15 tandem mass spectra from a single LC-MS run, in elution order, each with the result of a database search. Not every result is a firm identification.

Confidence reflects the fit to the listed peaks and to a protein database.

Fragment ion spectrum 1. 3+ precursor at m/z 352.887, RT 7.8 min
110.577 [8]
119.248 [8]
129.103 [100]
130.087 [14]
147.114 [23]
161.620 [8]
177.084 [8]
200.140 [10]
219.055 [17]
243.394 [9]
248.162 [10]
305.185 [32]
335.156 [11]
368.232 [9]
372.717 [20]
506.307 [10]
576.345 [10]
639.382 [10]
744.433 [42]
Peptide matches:
1. LAKPAASIGTK: 99%
PTMs: none | Elemental formula: C47H85N13O14 | Monoisotopic mass: 1055.6339 Da | Bond coverage: 6 of 10 | Measured neutral mass: 1055.639 Da
Explained peaks: {"y1 +K": 147.114, "y2 +T": 248.162, "y3 +G": 305.185, "y6 +ASI": 576.345, "y8 +PA": 744.433, "y8²⁺": 372.717, "b7": 639.382, "y1-H2O": 129.103, "y1-NH3": 130.087, "b8-NH3²⁺": 368.232, "AK internal": 200.140}

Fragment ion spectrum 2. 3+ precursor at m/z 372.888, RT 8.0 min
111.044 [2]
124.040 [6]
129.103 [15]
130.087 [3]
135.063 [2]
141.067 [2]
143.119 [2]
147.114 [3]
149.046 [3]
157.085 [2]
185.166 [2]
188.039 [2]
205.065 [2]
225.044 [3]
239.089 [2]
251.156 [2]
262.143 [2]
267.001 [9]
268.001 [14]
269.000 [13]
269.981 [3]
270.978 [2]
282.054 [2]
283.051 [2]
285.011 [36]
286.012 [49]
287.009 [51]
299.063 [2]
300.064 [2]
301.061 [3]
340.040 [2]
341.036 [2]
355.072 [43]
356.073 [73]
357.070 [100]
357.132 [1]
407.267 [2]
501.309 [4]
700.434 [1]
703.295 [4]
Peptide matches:
1. GM[Oxidation]VLAKPGTVK: 90%
PTMs: oxidation on M2 | Elemental formula: C49H89N13O14S | Monoisotopic mass: 1115.6373 Da | Bond coverage: 5 of 10 | Measured neutral mass: 1115.642 Da
Explained peaks: {"y1 +K": 147.114, "y5": 501.309, "y5²⁺": 251.156, "y7 +AK": 700.434, "y8²⁺ +L": 407.267, "b2 +GM[Oxidation]": 205.065, "y1-H2O": 129.103, "y1-NH3": 130.087, "b2-CH4SO": 141.067}

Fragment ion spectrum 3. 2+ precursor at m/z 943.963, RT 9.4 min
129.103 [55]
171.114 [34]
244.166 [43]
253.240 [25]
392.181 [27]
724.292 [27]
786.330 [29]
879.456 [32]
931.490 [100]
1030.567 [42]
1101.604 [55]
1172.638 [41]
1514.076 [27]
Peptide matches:
1. TPTDDANAAVGGQDTTKPK: 90%
PTMs: none | Elemental formula: C77H127N23O32 | Monoisotopic mass: 1885.9017 Da | Bond coverage: 5 of 18 | Measured neutral mass: 1885.911 Da
Explained peaks: {"y2 +PK": 244.166, "y9": 931.490, "y10 +V": 1030.567, "y11 +A": 1101.604, "y12 +A": 1172.638, "b8": 786.330, "y1-H2O": 129.103, "a2": 171.114}

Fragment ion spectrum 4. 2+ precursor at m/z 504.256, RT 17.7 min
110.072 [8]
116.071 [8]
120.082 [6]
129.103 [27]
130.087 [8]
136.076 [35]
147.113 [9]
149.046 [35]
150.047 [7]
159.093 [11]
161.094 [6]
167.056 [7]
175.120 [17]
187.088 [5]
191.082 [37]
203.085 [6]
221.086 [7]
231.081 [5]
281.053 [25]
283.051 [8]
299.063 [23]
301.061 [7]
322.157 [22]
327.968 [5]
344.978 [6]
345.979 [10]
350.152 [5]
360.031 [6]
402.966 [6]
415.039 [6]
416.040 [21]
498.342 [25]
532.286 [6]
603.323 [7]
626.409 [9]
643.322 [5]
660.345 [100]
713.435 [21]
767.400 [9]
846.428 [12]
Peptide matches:
1. M[Oxidation]M[Oxidation]SQPLLR: 90%
PTMs: oxidation on M1 and oxidation on M2 | Elemental formula: C41H74N12O13S2 | Monoisotopic mass: 1006.4940 Da | Bond coverage: 4 of 7 | Measured neutral mass: 1006.497 Da
Explained peaks: {"y1 +R": 175.120, "y4 +PLL": 498.342, "y5 +Q": 626.409, "y6 +S": 713.435, "b2-CH4SO": 231.081}

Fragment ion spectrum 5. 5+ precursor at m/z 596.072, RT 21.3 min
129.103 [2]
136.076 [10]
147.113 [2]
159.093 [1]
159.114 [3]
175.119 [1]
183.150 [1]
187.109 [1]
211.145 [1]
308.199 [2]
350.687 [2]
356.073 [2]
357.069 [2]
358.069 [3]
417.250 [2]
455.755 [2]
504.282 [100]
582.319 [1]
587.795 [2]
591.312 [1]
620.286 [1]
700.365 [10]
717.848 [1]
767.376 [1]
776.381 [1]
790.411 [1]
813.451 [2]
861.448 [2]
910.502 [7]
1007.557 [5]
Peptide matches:
1. QAWAYYSSGANDEVTHRENHNAYHR: 60%
Measured neutral mass: 2975.324 Da
Explained peaks: {"y1 +R": 175.119, "y11²⁺": 717.848, "y12²⁺ +V": 767.376, "b5": 620.286, "imm. Y": 136.076, "imm. W": 159.093}

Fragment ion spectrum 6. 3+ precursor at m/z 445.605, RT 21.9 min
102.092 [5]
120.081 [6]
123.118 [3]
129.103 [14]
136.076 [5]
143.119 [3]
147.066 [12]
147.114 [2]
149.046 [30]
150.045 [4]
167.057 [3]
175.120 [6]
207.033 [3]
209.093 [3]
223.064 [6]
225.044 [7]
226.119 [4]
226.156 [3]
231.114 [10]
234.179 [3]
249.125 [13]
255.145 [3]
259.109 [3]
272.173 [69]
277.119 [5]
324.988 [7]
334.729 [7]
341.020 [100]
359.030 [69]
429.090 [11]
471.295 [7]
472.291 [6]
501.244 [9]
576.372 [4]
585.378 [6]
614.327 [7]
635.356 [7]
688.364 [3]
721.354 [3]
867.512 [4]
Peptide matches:
1. NKPKPLWPQVK: 90%
PTMs: none | Elemental formula: C64H103N17O14 | Monoisotopic mass: 1333.7870 Da | Bond coverage: 3 of 10 | Measured neutral mass: 1333.793 Da
Explained peaks: {"y1 +K": 147.114, "y4 +PQV": 471.295, "y7 +PLW": 867.512, "y1-H2O": 129.103, "b2-NH3": 226.119}

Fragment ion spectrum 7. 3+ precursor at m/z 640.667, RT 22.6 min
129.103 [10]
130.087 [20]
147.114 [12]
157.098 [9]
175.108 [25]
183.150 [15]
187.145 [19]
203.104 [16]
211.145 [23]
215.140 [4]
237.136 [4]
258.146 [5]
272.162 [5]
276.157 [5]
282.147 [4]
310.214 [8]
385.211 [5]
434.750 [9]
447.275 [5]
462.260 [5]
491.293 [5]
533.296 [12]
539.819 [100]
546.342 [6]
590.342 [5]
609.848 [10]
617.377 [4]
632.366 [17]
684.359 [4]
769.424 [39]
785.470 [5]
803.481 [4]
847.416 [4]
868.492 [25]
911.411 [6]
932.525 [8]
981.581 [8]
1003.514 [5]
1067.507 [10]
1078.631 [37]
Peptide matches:
1. RANNEFVVTNM[Oxidation]PLDKR: 55%
2. STLSNSKEFVEFFKEK: 15%
More than one peptide fits the precursor and some of the fragments.
Measured neutral mass: 1918.979 Da
Explained peaks for the first candidate: nothing assigned

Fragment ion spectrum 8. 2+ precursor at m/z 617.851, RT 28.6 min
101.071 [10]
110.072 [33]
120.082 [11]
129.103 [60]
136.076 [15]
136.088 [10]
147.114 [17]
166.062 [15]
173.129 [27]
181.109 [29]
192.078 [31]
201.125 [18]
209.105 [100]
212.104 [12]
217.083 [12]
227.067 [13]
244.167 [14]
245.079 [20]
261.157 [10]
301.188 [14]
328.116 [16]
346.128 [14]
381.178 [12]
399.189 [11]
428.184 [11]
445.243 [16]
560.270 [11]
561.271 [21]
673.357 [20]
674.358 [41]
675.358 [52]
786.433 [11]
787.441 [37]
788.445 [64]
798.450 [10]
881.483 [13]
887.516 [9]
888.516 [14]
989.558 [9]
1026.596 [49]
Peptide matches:
1. AHPNLSLLQNK: 90%
PTMs: none | Elemental formula: C54H91N17O16 | Monoisotopic mass: 1233.6830 Da | Bond coverage: 3 of 10 | Measured neutral mass: 1233.687 Da
Explained peaks: {"y1 +K": 147.114, "y2 +N": 261.157, "y9": 1026.596, "b2 +AH": 209.105, "y1-H2O": 129.103, "a2": 181.109, "imm. Q": 101.071, "imm. H": 110.072}

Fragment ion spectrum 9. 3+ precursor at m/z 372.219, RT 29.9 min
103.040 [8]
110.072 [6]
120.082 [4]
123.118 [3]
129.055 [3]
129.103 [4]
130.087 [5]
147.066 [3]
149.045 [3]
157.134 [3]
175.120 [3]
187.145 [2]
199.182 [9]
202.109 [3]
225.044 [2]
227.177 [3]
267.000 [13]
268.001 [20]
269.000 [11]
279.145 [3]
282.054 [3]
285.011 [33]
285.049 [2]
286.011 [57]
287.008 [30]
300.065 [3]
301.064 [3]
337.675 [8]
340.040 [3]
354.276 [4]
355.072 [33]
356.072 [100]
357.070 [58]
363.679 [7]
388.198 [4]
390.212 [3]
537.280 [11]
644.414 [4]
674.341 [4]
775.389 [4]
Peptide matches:
1. LILTHFSQR: 90%
PTMs: none | Elemental formula: C51H83N15O13 | Monoisotopic mass: 1113.6295 Da | Bond coverage: 6 of 8 | Measured neutral mass: 1113.635 Da
Explained peaks: {"y1 +R": 175.120, "y3 +SQ": 390.212, "y4 +F": 537.280, "y5 +H": 674.341, "y5²⁺": 337.675, "y6 +T": 775.389, "y6²⁺": 388.198, "b2 +LI": 227.177, "a2": 199.182, "imm. H": 110.072, "imm. F": 120.082}

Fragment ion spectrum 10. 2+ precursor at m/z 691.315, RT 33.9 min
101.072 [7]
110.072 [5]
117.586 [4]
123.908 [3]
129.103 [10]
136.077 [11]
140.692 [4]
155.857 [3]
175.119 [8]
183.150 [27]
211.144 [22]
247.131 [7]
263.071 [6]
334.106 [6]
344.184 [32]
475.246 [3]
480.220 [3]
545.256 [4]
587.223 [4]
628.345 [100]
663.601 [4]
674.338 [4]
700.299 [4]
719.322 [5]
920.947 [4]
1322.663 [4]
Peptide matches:
1. M[Oxidation]DATSTLSSQPLD: 90%
PTMs: oxidation on M1 | Elemental formula: C55H92N14O25S | Monoisotopic mass: 1380.6079 Da | Bond coverage: 4 of 12 | Measured neutral mass: 1380.615 Da
Explained peaks: {"y2 +LD": 247.131, "y3 +P": 344.184, "b2 +M[Oxidation]D": 263.071, "b3 +A": 334.106, "imm. Q": 101.072}

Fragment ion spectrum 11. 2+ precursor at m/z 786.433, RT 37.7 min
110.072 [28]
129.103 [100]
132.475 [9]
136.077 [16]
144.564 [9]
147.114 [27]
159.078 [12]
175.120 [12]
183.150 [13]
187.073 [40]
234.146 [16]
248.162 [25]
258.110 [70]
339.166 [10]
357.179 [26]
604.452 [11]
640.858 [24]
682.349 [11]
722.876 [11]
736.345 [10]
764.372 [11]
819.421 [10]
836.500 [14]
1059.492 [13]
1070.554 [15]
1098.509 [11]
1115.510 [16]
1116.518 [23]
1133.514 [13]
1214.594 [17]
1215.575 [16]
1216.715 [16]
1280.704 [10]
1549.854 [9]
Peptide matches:
1. KYPLSM[Oxidation]GYVGVITK: 90%
PTMs: oxidation on M6 | Elemental formula: C73H118N16O20S | Monoisotopic mass: 1570.8429 Da | Bond coverage: 5 of 13 | Measured neutral mass: 1570.851 Da
Explained peaks: {"y1 +K": 147.114, "y2 +T": 248.162, "y8": 836.500, "y10 +SM[Oxidation]": 1070.554, "y12 +PL": 1280.704, "y12²⁺": 640.858, "y1-H2O": 129.103, "imm. Y": 136.077}

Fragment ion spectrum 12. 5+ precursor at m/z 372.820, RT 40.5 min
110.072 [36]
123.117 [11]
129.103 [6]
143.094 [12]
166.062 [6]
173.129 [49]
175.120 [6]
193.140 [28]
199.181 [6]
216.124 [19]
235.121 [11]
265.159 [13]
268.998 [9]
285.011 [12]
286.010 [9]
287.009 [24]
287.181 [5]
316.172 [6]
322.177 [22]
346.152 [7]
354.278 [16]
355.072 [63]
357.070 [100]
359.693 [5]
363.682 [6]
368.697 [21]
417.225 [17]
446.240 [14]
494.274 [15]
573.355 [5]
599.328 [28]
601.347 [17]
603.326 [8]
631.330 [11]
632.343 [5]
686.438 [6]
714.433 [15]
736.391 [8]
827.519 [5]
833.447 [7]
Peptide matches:
1. SLSFRPLILPHSSHIR: 90%
PTMs: none | Elemental formula: C85H138N26O21 | Monoisotopic mass: 1859.0530 Da | Bond coverage: 4 of 15 | Measured neutral mass: 1859.064 Da
Explained peaks: {"y1 +R": 175.120, "y5": 599.328, "y6 +H": 736.391, "y6²⁺": 368.697, "y7 +P": 833.447, "y7²⁺": 417.225, "y6-H2O²⁺": 359.693, "a2": 173.129, "imm. H": 110.072}

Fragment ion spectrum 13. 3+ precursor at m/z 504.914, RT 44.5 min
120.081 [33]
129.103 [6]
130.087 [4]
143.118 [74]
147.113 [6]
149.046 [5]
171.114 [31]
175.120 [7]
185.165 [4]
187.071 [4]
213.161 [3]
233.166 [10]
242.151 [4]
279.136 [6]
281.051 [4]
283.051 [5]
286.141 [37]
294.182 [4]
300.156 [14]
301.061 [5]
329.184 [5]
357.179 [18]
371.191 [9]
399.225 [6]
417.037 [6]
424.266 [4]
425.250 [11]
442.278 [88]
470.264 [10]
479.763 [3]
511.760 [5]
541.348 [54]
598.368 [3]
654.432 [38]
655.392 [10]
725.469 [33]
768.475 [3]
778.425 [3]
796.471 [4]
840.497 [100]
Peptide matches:
1. FIDDPM[Oxidation]HAYIFK: 90%
PTMs: oxidation on M6 | Elemental formula: C72H101N15O19S | Monoisotopic mass: 1511.7119 Da | Bond coverage: 4 of 11 | Measured neutral mass: 1511.720 Da
Explained peaks: {"y1 +K": 147.113, "y2 +F": 294.182, "y6": 778.425, "y8²⁺ +PM[Oxidation]": 511.760, "y1-H2O": 129.103, "y1-NH3": 130.087, "y8-CH4SO²⁺": 479.763, "a2": 233.166, "imm. F": 120.081}

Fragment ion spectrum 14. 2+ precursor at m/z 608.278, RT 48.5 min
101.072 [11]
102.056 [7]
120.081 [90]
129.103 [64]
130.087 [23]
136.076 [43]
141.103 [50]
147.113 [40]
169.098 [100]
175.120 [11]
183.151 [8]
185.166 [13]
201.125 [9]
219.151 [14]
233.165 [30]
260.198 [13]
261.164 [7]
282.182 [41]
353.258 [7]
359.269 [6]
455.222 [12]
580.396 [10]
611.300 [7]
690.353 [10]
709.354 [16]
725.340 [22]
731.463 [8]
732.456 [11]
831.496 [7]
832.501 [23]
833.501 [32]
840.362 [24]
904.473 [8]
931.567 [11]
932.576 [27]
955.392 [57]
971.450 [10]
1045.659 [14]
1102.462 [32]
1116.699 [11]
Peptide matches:
1. IFDDNSYWR: 99%
PTMs: none | Elemental formula: C56H74N14O17 | Monoisotopic mass: 1214.5356 Da | Bond coverage: 6 of 8 | Measured neutral mass: 1214.541 Da
Explained peaks: {"y1 +R": 175.120, "y4 +SYW": 611.300, "y5 +N": 725.340, "y6 +D": 840.362, "y7 +D": 955.392, "y8 +F": 1102.462, "b2 +IF": 261.164, "a2": 233.165, "imm. F": 120.081, "imm. Y": 136.076}

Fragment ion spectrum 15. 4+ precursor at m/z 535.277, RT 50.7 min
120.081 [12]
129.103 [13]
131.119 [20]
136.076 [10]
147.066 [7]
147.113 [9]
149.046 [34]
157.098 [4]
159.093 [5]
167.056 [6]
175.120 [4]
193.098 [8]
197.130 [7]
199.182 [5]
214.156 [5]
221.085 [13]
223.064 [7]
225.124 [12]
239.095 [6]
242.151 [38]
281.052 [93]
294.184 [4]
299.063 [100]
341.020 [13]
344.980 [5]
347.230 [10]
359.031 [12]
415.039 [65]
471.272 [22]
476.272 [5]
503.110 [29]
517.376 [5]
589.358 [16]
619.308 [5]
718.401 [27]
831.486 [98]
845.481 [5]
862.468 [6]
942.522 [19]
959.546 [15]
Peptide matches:
1. ITSPSVTDHGGHNWLIFTR: 60%
Measured neutral mass: 2137.079 Da
Explained peaks: {"y1 +R": 175.120, "b2-H2O": 197.130, "imm. F": 120.081, "imm. W": 159.093}

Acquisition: Sample from Saccharomyces cerevisiae. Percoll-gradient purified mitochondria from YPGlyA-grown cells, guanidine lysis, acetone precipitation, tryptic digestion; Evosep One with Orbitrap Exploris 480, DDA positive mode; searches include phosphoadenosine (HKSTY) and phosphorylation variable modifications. The enzyme used for digestion was trypsin. Fragmentation was carried out by HCD.